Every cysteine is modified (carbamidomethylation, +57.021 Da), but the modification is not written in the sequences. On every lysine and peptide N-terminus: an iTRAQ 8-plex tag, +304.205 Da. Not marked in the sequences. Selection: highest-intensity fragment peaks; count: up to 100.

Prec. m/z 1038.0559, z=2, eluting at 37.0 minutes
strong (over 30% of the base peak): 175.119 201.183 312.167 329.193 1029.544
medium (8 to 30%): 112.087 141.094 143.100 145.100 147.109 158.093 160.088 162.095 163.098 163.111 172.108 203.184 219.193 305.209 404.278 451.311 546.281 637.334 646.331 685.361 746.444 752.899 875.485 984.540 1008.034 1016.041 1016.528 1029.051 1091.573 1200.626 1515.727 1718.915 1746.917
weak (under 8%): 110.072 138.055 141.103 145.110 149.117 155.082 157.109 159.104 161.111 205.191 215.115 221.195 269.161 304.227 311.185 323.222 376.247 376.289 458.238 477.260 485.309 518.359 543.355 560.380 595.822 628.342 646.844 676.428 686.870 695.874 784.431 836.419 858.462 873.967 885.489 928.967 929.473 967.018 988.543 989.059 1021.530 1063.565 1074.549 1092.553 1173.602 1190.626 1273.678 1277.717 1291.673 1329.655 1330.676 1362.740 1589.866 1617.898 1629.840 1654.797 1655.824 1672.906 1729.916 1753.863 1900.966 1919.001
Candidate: VRGEESEVTVGGLEPGR
Est. probability: 99%
Monoisotopic mass: 2074.0962 Da; Mass error: +0.5 ppm; Intensity explained: 57%; Cleavages seen: 13 of 16; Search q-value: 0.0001; From protein: Tenascin-X (TNXB, P22105); Taxon: Homo sapiens; Neutral mass: 2074.097 Da; Order not shown by the fragments: G3-E4, S6-E7, P15-G16
Peaks accounted for:
imm R-17: 112.087
int PG: 155.082
y1-18: 157.109
y1-17: 158.093
y1: 175.119
y2-17: 215.115
y3-18: 311.185
y3-17: 312.167
y3: 329.193
a1: 376.289
b1: 404.278
y4: 458.238
b2-17: 543.355
b2: 560.380
b8^2: 595.822
y6: 628.342
b9-18^2: 637.334
b9^2: 646.331
y7: 685.361
b10-18^2: 686.870
b10^2: 695.874
b4: 746.444
b12^2: 752.899
y8: 784.431
y16^2: 836.419
b5-17: 858.462
b14^2: 873.967
b5: 875.485
y9: 885.489
y10: 984.540
precursor-18^2: 1029.051
precursor-17^2: 1029.544
a7: 1063.565
b7-17: 1074.549
b7: 1091.573
b8-17: 1173.602
b8: 1190.626
y12: 1200.626
b9-18: 1273.678
b9: 1291.673
y13: 1329.655
y15: 1515.727
b13: 1617.898
y16-17: 1654.797
a14: 1718.915
b14-17: 1729.916
b14: 1746.917
b16: 1900.966

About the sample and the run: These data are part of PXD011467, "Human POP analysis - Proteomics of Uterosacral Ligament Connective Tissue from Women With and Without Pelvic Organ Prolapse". Source species: Homo sapiens. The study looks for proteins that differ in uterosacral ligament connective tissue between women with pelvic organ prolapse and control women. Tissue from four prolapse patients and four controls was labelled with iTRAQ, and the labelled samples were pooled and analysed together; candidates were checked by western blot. The sample: material: uterosacral ligament connective tissue. Digestion was done with trypsin. MS instrument: Q Exactive.